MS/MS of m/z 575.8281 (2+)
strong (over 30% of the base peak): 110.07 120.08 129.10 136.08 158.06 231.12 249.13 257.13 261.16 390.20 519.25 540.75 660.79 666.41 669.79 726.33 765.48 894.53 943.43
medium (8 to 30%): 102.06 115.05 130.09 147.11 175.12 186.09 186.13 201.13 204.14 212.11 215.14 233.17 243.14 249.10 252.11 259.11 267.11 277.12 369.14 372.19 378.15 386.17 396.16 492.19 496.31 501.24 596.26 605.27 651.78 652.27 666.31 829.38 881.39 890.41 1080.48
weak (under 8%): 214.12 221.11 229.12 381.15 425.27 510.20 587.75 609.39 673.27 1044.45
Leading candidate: [Carbamyl]-NVEVGIAHIR
Confidence: 80%
Alternative assignments: none
Precursor neutral mass: 1149.642 Da
Matched peaks: y(6) = 666.41; b(1) = 158.06; y(7) = 765.48; imm. H = 110.07; b(2) = 257.13; y(8) = 894.53; b(3) = 386.17; imm. E = 102.06; y(4) = 496.31; y(1) = 175.12; b(3)-NH3 = 369.14; y(3) = 425.27; y(5) = 609.39

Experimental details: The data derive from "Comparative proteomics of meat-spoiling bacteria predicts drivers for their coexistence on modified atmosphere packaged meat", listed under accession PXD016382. Experimental condition: material: bacterial cells; medium: meat simulation medium; time: exponential growth phase. The enzyme used for digestion was trypsin. MS/MS on Q Exactive HF-X, fragmentation by HCD.